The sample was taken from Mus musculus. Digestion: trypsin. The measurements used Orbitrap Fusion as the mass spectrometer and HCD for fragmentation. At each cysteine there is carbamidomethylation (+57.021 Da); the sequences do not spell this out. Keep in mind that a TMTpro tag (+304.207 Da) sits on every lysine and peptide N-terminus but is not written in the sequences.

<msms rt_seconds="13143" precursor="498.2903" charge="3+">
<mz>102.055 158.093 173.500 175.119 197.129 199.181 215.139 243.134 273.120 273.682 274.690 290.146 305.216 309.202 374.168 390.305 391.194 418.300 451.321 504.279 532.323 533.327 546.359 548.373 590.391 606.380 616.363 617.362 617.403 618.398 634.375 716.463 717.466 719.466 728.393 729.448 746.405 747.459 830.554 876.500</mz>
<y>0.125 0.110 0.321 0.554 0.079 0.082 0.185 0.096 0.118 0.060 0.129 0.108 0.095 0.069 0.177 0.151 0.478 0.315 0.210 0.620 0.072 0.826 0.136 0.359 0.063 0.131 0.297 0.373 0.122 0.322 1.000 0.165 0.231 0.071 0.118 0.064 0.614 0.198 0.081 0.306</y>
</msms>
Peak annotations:
175.119  y1
290.146  y2
391.194  y3
504.279  y4
617.362  y5
746.405  y6
418.300  b1
533.327  b2
634.375  b3
747.459  b4
876.500  b5
158.093  y1-NH3
273.120  y2-NH3
374.168  y3-NH3
728.393  y6-H2O
616.363  b3-H2O
729.448  b4-H2O
390.305  a1
606.380  a3
719.466  a4
197.129  internal-TI-H2O
215.139  internal-TI
243.134  internal-IE
102.055  imm E
305.216  tag ion
Assignment: IDTIEIITDR
Certainty: 99%
Matched intensity: 75% | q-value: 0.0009 | Source protein: Heterogeneous nuclear ribonucleoproteins A2/B1 (Hnrnpa2b1, O88569) | Precursor neutral mass: 1491.849 Da